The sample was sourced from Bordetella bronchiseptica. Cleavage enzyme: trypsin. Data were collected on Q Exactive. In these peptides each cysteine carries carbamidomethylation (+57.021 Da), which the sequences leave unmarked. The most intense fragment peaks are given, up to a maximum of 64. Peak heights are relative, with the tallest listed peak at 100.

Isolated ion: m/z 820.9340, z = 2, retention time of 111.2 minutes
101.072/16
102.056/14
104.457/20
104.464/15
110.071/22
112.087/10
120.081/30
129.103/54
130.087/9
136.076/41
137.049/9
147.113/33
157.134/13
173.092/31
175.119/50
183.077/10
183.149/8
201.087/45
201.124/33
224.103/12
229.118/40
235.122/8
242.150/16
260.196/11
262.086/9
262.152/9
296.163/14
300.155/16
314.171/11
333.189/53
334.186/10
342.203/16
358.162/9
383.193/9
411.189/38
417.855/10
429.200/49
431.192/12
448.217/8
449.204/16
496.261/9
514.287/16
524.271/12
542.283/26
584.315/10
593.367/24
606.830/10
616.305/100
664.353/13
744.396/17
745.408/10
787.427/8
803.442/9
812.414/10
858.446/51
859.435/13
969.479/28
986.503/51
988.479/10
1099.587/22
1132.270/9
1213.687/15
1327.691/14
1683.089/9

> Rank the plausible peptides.
EAIDLLQNKPADASR (99%)

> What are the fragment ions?
* 101.072 = Q immonium
* 102.056 = a1+
* 112.087 = R-NH3 immonium
* 173.092 = a2+
* 175.119 = y1+
* 183.077 = b2-H2O+
* 201.087 = b2+
* 201.124 = ID-CO internal
* 229.118 = ID internal
* 242.150 = LQ internal
* 262.152 = y2+
* 296.163 = b3-H2O+
* 300.155 = AID internal
* 314.171 = b3+
* 333.189 = y3+
* 342.203 = IDL internal
* 411.189 = b4-H2O+
* 429.200 = b4+
* 431.192 = y4-NH3+
* 448.217 = y4+
* 514.287 = a5+
* 524.271 = b5-H2O+
* 542.283 = b5+
* 606.830 = y11++
* 616.305 = y6+
* 664.353 = y12++
* 744.396 = y7+
* 812.414 = prec-NH3++
* 858.446 = y8+
* 969.479 = y9-NH3+
* 986.503 = y9+
* 1099.587 = y10+
* 1327.691 = y12+

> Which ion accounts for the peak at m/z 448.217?
At m/z 448.217: y4+, corresponding to the last 4 residues (DASR), charge 1+.

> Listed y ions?
y1, y2, y3, y4, y6, y7, y8, y9, y10, y11 and y12.

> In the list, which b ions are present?
b2, b3, b4 and b5.

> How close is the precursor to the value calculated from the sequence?
The error is +0.3 ppm relative to the theoretical m/z of 820.9338.